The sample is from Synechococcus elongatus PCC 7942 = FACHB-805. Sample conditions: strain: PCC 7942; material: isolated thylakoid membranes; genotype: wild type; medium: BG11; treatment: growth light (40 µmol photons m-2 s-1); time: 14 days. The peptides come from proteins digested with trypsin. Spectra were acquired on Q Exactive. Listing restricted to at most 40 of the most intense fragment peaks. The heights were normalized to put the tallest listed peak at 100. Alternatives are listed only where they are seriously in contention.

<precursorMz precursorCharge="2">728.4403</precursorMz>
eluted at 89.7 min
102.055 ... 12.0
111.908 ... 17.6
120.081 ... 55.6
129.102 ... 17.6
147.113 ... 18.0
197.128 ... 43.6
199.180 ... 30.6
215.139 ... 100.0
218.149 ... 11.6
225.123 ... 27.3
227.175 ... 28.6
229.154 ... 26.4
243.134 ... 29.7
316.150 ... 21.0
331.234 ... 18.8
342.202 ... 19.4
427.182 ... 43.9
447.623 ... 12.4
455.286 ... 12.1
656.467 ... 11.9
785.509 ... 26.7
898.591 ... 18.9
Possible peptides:
* ELSDLLEVLLLAK (99%)
Calculated monoisotopic mass: 1454.8596 Da; Precursor error: +4.4 ppm; Bond coverage: 7 of 12
Annotated peaks:
ion	m/z
y1	147.11
y2	218.15
y3	331.23
y6	656.47
y7	785.51
y8	898.59
b2	243.13
y1-H2O	129.10
b2-H2O	225.12
b4-H2O	427.18
a1	102.06
a2	215.14
LL-CO internal	199.18
LL internal	227.18
LSD internal	316.15
DLL internal	342.20
LLEV internal	455.29